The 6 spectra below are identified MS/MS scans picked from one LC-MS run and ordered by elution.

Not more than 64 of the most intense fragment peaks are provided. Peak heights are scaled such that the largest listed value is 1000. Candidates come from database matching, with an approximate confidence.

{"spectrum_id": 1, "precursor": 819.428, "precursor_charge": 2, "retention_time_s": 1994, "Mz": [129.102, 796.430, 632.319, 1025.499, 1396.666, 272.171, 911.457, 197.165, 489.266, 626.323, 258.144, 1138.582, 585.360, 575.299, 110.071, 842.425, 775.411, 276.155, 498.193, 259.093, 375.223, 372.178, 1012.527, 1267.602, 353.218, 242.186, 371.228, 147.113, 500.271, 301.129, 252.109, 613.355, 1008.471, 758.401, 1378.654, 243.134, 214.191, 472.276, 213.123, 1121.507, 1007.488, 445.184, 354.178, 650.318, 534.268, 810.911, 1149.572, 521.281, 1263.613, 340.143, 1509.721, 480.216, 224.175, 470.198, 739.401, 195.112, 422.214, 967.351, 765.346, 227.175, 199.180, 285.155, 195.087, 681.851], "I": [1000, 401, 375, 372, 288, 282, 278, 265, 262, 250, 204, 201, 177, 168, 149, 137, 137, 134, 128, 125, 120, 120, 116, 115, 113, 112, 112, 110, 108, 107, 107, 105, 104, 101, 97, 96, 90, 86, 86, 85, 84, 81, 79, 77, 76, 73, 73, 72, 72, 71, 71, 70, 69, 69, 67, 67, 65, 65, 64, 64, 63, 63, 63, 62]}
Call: KIEEINN(+0.98)GLHNVEK
Confidence in the match: near certain, 99%
Source protein: Nesprin-2 (SYNE2, Q8WXH0)
Annotation:
immonium H 110.071
y1-H2O 129.102
y1 147.113
a2 214.191
b2-H2O 224.175
b2 242.186
int IE 243.134
int HN 252.109
y2-H2O 258.144
int EE 259.093
y2 276.155
b3-H2O 353.218
b3 371.228
int IEE 372.178
y3 375.223
int GLHN 422.214
a4 472.276
int HNVE 480.216
y4 489.266
b4 500.271
b10++ 575.299
a5 585.360
b5 613.355
y5 626.323
b11++ 632.319
b12++ 681.851
y6 739.401
y7 796.430
precursor-NH3++ 810.911
b7 842.425
y8 911.457
y9-H2O 1007.488
y9-NH3 1008.471
b9 1012.527
y9 1025.499
y10 1138.582
y12-H2O 1378.654
y12 1396.666

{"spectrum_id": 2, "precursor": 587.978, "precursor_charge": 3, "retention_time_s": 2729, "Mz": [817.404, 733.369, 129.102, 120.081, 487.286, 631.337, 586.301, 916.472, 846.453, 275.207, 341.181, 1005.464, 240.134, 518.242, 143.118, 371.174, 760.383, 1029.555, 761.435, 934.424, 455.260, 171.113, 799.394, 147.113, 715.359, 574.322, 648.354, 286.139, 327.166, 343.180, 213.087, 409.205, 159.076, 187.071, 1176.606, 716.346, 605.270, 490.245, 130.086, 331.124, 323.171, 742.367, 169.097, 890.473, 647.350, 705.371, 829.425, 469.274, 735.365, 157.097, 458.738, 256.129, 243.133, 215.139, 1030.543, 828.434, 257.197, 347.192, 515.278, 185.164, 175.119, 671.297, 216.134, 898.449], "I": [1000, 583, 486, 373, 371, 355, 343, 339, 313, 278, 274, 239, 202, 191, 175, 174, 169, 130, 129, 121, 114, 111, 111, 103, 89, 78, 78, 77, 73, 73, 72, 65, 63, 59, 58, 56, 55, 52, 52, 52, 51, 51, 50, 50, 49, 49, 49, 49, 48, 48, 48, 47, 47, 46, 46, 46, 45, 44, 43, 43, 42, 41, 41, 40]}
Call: KSPAAMFLVGEGSPDKK
Confidence in the match: near certain, 99%
Source protein: Tubby-related protein 1 (TULP1, O00294)
Annotation:
immonium F 120.081
y1-H2O 129.102
y1-NH3 130.086
y1 147.113
b3++ 157.097
int GE-CO 159.076
int PA 169.097
int GE 187.071
int PD 213.087
b2 216.134
int PAA 240.134
int SPA 256.129
y2-H2O 257.197
y2 275.207
int VGE 286.139
int SPAA 327.166
int GEGS 331.124
int PDK 341.181
int PAAM 371.174
y8++ 409.205
b5 455.260
y9++ 458.738
y4-H2O 469.274
y4 487.286
y10++ 515.278
int PAAMF 518.242
y5 574.322
b6 586.301
y6 631.337
a7 705.371
b7-H2O 715.359
b7-NH3 716.346
b7 733.369
y7-H2O 742.367
y7 760.383
y8-H2O 799.394
y8 817.404
b8-H2O 828.434
b8-NH3 829.425
b8 846.453
y9 916.472
y10 1029.555

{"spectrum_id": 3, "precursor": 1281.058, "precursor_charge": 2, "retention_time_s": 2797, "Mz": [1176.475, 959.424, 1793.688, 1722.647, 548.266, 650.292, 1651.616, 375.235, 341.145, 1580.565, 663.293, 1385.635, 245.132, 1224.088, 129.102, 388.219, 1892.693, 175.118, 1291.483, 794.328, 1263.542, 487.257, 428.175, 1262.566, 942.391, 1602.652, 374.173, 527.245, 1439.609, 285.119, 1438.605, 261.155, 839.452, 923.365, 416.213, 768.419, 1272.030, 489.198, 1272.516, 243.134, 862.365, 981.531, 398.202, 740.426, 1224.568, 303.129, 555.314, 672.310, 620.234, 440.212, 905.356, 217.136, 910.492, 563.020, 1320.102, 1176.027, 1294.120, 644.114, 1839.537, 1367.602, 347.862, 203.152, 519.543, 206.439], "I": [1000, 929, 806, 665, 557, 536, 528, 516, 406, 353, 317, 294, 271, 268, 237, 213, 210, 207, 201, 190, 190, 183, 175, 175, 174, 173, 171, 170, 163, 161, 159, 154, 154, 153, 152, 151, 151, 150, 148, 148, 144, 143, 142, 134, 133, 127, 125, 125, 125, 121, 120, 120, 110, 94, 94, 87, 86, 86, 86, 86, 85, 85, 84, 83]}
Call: KLSPENVAAAC(+57.02)EDGC(+57.02)PPDC(+57.02)DSLR
Confidence in the match: near certain, 99%
Source protein: Rod cGMP-specific 3',5'-cyclic phosphodiesterase subunit beta (PDE6B, P35913)
Annotation:
y1 175.118
int PEN 341.145
y3 375.235
int SPEN 428.175
int PENV 440.212
b5 555.314
y5 650.292
a7 740.426
b7 768.419
b8 839.452
y7 862.365
b9 910.492
y8-NH3 942.391
y8 959.424
b10 981.531
y10 1176.475
precursor-H2O++ 1272.030
y11 1291.483
b13-H2O 1367.602
b13 1385.635
y13 1580.565
y14 1651.616
y15 1722.647
y16 1793.688

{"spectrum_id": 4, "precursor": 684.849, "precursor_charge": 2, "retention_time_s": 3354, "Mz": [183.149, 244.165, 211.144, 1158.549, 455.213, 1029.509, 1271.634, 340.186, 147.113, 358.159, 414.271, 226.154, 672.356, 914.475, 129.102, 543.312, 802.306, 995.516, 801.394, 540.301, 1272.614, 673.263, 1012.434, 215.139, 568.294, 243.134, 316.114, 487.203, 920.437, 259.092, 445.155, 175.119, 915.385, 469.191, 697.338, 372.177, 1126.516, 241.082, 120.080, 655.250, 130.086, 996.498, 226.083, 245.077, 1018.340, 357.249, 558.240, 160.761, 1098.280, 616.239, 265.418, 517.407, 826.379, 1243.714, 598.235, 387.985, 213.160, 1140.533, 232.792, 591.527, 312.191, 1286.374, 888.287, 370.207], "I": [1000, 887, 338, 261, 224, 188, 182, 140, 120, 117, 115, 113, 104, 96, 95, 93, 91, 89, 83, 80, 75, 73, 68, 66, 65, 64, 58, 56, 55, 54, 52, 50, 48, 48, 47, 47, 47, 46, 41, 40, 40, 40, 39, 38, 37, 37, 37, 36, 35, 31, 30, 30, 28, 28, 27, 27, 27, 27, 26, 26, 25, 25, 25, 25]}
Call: PLEN(+0.98)LEEEGLPK
Confidence in the match: near certain, 99%
Source protein: 26S proteasome non-ATPase regulatory subunit 6 (PSMD6, Q15008)
Annotation:
y1-H2O 129.102
y1-NH3 130.086
y1 147.113
a2 183.149
b2 211.144
int LE-CO 215.139
y2-H2O 226.154
int EE-H2O 241.082
int LE 243.134
y2 244.165
int EN(+0.98) 245.077
int EE 259.092
a3 312.191
int EEG 316.114
b3 340.186
y3 357.249
int LEN(+0.98) 358.159
int LEE 372.177
y4 414.271
int EEEG 445.155
b4 455.213
int EN(+0.98)LE 487.203
a5 540.301
y5 543.312
b5 568.294
y6 672.356
b6 697.338
y7 801.394
b7 826.379
y8 914.475
y9 1029.509
y10-H2O 1140.533
y10 1158.549
y11 1271.634

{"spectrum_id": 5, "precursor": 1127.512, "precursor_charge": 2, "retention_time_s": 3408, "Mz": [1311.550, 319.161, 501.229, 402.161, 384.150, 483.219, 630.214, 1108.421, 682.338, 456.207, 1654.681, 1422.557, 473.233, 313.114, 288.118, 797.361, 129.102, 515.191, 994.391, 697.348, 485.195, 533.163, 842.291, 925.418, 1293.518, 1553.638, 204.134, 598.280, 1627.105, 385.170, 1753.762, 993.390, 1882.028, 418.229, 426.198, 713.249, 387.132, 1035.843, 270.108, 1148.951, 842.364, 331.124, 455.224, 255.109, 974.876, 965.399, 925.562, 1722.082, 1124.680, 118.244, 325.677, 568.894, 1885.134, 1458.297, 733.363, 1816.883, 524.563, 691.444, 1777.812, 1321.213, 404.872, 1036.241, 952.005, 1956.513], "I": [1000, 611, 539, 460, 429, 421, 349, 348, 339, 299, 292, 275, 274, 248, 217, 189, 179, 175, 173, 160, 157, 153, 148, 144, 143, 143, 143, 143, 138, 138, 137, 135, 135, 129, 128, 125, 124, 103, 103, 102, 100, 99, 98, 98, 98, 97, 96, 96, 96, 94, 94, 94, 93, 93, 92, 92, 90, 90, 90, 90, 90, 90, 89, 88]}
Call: GGSEAVVTLEPC(+57.02)EGADTYVN(+0.98)GK
Confidence in the match: very likely, 90%
Source protein: Kinesin-like protein KIF1A (KIF1A, Q12756)
Annotation:
y1-H2O 129.102
y2 204.134
int SEA-H2O 270.108
int SEA 288.118
b4-H2O 313.114
y3 319.161
b4 331.124
b5-H2O 384.150
int EPC(+57.02) 387.132
b5 402.161
y4 418.229
a6 473.233
b6-H2O 483.219
b6 501.229
int PC(+57.02)EGA 515.191
int PC(+57.02)EGAD 630.214
y6 682.338
y7 797.361
y9 925.418
y12 1311.550

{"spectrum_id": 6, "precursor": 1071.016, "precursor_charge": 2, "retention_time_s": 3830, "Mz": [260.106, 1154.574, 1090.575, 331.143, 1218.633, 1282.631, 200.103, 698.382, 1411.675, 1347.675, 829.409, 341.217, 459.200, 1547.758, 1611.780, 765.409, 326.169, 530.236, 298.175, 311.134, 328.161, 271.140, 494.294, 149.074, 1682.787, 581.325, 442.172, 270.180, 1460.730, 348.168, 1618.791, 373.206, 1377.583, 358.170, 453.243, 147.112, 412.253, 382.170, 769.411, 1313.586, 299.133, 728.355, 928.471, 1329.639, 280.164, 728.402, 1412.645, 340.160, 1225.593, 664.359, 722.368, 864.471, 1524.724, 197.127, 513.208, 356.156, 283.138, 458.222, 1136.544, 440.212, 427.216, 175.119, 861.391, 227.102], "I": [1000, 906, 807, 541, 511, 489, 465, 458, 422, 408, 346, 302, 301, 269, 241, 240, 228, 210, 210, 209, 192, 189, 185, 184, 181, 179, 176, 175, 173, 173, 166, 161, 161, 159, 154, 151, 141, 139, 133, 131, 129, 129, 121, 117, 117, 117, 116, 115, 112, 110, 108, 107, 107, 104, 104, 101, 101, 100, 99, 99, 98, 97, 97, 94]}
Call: MQAQASIEGAPEVTM(+15.99)SSLFK
Confidence in the match: near certain, 99%
Source protein: Mitochondrial adenyl nucleotide antiporter SLC25A25 (SLC25A25, Q6KCM7)
Annotation:
y1 147.112
b2 260.106
int AQA 271.140
int PEV 326.169
int QAQ 328.161
b3 331.143
int AQAS 358.170
int PEVT 427.216
b4-NH3 442.172
b4 459.200
y4 494.294
b5-NH3 513.208
b5 530.236
y5 581.325
y6-CH4SO 664.359
y6 728.355
y7-CH4SO 765.409
y7 829.409
y8 928.471
y10-CH4SO 1090.575
y10-H2O 1136.544
y10 1154.574
y12-CH4SO 1218.633
y11 1225.593
y12 1282.631
y13-CH4SO 1347.675
y13 1411.675
y15 1611.780

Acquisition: The sample was taken from Homo sapiens. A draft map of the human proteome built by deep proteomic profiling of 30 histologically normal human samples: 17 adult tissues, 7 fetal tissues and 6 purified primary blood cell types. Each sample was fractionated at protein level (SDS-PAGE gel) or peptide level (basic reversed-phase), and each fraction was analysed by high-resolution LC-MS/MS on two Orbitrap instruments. Digested with trypsin. How were the ions fragmented? By HCD.